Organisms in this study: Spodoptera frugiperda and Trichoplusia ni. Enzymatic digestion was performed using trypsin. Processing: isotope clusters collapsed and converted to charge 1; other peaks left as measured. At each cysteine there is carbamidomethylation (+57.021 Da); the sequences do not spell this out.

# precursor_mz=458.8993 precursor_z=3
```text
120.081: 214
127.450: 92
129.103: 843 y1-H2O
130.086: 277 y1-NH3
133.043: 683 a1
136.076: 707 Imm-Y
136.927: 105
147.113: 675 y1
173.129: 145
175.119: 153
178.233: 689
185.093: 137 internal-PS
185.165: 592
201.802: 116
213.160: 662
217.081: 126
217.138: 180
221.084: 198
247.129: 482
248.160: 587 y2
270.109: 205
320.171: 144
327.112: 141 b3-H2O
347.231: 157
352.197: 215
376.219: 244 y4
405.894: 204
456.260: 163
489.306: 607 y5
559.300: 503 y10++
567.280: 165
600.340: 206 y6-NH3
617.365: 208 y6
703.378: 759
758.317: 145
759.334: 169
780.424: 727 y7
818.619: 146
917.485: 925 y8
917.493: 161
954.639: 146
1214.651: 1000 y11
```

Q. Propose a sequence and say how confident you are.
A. CPSIHYQLAGTK (prob. 99%)

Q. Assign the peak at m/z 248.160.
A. m/z 248.160 is labelled y2, which refers to the last 2 residues (TK), charge 1+.

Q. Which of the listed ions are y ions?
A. y1, y2, y4, y5, y6, y7, y8, y10 and y11.

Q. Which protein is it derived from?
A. Glutathione synthetase (LOC113494305, A0A7E5VJC9, Trichoplusia ni), residues 310 to 321.